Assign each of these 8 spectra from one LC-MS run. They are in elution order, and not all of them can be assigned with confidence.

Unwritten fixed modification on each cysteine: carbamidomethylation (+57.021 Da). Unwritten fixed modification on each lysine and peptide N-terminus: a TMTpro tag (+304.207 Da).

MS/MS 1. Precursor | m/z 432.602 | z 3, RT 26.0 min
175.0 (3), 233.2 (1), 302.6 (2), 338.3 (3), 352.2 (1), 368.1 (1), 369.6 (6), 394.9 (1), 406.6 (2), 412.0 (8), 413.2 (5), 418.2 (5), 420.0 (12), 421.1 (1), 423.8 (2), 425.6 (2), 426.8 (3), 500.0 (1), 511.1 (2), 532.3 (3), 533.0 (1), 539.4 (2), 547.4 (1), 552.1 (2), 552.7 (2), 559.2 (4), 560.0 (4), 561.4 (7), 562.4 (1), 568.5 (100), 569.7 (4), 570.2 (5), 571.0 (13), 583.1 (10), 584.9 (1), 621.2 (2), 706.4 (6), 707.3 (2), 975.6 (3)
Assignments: no assignments
Best candidate: no confident match
Precursor neutral mass: 1294.784 Da

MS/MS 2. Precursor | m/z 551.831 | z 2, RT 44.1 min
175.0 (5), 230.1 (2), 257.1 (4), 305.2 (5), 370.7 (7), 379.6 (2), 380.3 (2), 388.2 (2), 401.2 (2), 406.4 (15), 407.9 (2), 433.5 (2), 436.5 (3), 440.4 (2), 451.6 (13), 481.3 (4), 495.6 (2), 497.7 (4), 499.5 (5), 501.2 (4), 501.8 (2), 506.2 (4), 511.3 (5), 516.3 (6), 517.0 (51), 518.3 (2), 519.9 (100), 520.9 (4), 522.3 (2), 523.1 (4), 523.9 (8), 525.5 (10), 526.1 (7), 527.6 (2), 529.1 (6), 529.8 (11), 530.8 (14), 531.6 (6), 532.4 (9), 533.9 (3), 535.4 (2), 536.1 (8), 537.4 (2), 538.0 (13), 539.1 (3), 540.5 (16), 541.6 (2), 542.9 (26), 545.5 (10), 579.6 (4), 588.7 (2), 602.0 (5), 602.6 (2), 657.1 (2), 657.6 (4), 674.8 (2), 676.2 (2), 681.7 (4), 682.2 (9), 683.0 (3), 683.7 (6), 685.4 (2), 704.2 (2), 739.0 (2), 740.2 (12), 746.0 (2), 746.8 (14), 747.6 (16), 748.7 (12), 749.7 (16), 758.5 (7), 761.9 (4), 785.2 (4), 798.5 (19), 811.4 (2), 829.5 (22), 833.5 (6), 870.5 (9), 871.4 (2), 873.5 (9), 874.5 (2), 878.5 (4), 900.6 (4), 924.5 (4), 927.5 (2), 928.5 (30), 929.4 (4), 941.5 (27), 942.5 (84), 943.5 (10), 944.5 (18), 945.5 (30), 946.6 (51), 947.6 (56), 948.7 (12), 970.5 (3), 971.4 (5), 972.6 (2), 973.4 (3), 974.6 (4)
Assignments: no assignments
Best candidate: no peptide assigned
Precursor neutral mass: 1101.647 Da

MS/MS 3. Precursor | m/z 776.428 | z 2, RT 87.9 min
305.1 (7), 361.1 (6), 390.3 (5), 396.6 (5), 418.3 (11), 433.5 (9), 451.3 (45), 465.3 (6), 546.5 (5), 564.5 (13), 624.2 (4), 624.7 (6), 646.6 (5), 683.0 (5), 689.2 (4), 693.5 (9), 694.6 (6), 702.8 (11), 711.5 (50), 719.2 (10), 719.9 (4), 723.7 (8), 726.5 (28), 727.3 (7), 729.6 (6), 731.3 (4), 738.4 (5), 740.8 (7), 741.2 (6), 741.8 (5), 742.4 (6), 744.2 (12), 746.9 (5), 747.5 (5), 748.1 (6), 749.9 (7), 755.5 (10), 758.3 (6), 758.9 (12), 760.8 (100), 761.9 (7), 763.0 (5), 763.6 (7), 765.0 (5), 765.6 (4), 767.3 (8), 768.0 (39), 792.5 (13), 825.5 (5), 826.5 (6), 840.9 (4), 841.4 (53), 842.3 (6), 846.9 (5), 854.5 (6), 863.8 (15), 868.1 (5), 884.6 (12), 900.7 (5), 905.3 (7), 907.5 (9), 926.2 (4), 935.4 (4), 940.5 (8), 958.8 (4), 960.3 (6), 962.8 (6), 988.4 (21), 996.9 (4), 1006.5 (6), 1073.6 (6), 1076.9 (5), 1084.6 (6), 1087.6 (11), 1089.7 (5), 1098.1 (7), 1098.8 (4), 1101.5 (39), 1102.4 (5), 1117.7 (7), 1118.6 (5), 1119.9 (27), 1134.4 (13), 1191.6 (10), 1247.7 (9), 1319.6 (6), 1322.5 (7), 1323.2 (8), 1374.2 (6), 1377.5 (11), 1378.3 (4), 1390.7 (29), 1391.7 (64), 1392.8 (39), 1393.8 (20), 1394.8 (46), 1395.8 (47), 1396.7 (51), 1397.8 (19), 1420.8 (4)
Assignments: 451.3: y1, 564.5: y2, 711.5: y3, 826.5: y4, 940.5: y5, 1087.6: y6, 465.3: b1, 726.5: b3, 841.4: b4, 988.4: b5, 1101.5: b6, 693.5: y3-H2O, 1073.6: a6, 767.3: p-H2O++, 727.3: b3 13C, 842.3: b4 13C, 1102.4: b6 13C
Best candidate: CFNDFIK (prob. 90%)
Molecular formula: C59[13C]14H112N12[15N]4O18S | Precursor neutral mass: 1550.841 Da | Stretches of unproven order: none

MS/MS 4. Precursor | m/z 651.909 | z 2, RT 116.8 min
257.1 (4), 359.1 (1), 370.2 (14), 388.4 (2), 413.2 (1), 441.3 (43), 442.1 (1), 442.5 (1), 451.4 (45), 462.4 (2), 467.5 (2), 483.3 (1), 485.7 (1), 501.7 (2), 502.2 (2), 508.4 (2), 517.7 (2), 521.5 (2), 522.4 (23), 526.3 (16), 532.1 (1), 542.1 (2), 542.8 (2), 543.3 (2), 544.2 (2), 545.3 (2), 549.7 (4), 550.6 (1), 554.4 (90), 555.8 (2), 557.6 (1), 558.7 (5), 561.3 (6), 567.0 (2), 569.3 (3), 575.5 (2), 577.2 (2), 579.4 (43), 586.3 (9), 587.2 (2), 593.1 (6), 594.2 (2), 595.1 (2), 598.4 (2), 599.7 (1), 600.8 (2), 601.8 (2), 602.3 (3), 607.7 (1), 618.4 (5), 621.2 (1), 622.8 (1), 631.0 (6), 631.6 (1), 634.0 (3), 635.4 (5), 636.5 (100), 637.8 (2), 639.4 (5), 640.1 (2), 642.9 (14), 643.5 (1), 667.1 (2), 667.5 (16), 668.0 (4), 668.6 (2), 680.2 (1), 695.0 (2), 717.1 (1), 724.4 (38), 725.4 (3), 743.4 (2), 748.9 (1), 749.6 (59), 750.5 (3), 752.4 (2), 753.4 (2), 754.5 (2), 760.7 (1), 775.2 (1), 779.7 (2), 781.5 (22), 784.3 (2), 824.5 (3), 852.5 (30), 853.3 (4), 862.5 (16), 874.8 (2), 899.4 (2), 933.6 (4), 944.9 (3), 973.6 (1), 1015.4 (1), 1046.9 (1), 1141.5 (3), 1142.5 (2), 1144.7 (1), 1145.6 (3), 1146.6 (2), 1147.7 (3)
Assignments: no assignments
Best candidate: no reliable match
Precursor neutral mass: 1301.803 Da

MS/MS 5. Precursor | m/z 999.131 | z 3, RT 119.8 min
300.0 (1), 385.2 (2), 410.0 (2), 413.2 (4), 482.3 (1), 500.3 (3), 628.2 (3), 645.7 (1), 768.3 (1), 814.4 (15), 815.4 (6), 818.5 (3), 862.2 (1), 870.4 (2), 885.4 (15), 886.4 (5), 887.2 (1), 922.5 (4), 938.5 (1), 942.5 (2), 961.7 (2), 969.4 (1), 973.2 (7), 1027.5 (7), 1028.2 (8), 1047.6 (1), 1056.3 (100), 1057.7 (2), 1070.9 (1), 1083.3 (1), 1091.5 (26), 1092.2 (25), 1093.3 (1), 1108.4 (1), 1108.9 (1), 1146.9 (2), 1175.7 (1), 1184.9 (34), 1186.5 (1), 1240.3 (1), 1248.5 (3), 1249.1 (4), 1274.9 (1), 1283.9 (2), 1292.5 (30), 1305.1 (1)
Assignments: no assignments
Best candidate: unidentified
Precursor neutral mass: 2994.371 Da

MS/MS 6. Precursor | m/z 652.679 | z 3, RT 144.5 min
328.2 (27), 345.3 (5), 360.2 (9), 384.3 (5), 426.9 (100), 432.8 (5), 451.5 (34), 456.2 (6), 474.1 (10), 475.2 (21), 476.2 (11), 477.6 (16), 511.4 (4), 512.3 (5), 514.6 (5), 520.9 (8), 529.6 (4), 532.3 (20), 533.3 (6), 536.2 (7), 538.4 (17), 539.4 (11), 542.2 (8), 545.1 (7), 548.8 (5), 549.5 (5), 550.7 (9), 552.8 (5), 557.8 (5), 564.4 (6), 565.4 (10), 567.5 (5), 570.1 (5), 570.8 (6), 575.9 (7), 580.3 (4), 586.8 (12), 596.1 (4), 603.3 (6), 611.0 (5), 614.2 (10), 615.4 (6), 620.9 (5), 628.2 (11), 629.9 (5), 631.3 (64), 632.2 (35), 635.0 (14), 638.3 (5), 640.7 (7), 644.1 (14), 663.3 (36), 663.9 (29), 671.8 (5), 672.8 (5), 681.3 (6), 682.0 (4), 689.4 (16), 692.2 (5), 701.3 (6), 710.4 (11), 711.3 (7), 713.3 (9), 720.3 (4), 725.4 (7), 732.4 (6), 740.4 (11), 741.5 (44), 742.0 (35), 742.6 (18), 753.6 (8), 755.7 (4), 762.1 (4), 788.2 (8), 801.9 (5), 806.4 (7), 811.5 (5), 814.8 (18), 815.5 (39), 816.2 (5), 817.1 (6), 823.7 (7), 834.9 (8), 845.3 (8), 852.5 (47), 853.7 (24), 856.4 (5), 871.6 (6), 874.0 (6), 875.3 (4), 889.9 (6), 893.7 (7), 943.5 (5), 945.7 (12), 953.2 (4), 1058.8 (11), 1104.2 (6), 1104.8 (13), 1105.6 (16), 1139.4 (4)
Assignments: no assignments
Best candidate: no reliable match
Precursor neutral mass: 1955.015 Da

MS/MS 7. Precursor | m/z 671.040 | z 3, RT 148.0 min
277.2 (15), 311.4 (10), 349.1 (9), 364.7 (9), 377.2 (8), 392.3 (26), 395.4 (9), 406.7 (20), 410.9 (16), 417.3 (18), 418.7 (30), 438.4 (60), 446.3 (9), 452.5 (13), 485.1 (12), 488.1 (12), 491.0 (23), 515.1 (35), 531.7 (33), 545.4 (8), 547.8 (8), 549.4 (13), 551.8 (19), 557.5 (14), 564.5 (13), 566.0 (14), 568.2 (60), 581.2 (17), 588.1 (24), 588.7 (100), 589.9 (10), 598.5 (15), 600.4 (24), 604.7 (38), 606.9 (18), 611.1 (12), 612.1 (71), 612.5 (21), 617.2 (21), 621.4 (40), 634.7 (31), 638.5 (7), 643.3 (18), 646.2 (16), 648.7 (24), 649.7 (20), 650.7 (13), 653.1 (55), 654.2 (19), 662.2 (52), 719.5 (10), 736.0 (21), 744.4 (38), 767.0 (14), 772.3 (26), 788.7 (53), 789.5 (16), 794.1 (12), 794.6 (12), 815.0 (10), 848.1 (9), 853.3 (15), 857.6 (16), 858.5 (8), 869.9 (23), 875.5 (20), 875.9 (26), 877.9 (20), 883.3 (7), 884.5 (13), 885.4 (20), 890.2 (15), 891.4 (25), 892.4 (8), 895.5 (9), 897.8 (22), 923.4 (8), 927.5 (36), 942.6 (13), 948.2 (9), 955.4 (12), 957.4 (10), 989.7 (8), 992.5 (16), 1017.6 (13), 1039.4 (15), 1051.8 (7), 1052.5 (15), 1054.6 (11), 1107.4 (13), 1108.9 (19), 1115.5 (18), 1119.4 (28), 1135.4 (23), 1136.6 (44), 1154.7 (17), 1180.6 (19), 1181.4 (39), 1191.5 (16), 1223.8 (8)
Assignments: no assignments
Best candidate: no confident match
Precursor neutral mass: 2010.098 Da

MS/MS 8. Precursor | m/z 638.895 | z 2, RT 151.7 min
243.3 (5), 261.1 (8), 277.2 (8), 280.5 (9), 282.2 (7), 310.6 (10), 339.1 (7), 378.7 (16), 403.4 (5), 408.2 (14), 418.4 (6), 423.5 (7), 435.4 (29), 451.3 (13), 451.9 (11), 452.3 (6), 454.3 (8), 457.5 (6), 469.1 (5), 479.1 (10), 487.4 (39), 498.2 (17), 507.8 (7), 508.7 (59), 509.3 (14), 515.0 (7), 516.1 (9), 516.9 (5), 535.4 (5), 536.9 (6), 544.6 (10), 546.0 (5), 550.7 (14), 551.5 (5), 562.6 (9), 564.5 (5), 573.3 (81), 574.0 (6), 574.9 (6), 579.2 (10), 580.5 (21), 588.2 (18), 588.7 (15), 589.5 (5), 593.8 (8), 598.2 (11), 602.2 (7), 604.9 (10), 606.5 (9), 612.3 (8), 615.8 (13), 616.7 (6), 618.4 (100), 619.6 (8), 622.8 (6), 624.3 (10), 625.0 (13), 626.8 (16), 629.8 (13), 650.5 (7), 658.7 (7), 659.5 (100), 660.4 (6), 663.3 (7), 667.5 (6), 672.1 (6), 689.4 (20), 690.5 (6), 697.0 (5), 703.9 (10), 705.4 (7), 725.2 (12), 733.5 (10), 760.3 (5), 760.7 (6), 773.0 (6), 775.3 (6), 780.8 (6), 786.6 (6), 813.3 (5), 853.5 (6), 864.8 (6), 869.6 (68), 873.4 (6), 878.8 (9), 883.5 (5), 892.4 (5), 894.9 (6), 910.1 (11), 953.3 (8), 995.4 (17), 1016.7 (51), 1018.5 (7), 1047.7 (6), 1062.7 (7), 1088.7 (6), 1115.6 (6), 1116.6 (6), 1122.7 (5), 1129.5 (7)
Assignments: no assignments
Best candidate: no peptide assigned
Precursor neutral mass: 1275.775 Da

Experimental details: Source organism: Mus musculus. Experimental condition: material: retina; mixed conditions: nine mouse strains at 4, 12 and 18 months, both sexes, plus pooled carrier channel. Digestion protease: trypsin. Mass spectrometer: Orbitrap Eclipse. Fragmentation method: CID. Fragment masses are of low resolution, good to about 0.5 m/z.